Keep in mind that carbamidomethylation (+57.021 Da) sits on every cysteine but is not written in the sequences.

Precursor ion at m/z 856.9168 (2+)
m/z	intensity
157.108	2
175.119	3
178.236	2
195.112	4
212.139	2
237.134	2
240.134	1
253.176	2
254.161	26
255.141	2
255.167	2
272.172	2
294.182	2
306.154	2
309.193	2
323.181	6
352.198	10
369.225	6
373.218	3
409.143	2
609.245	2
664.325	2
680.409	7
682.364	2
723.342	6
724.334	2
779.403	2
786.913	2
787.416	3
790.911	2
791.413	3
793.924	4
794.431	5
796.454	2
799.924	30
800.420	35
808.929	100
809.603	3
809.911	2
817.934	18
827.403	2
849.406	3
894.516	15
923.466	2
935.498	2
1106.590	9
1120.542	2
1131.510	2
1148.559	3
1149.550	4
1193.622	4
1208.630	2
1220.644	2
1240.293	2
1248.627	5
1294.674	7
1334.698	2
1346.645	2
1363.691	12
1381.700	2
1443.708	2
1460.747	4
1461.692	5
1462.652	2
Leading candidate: RPKEEDTSAGTGDPPR
Conf.: probable
Next best: -
Modified residues: none; Chemical formula: C69H113N23O28; Monoisotopic mass: 1711.8125 Da; Precursor mass error: +3.8 ppm; Species: Mus musculus; Observed mass: 1711.819 Da; Order taken from the database: R1-P2, K3-D13
Marked peaks: 157.108 y1-H2O, 175.119 y1, 237.134 b2-NH3, 254.161 b2, 255.141 y2-NH3, 272.172 y2, 352.198 y3-NH3, 369.225 y3

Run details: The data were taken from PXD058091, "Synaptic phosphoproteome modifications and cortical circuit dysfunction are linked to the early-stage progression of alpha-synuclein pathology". This sample is of Mus musculus origin. The sample: strain: C57; material: sensorimotor cortex homogenate; treatment: alpha-synuclein preformed fibrils; time: 3 months post-injection; extract: phosphopeptide enrichment (PolyMAC). Protein cleavage by trypsin. Fragmentation: HCD; instrument: Orbitrap Fusion Lumos.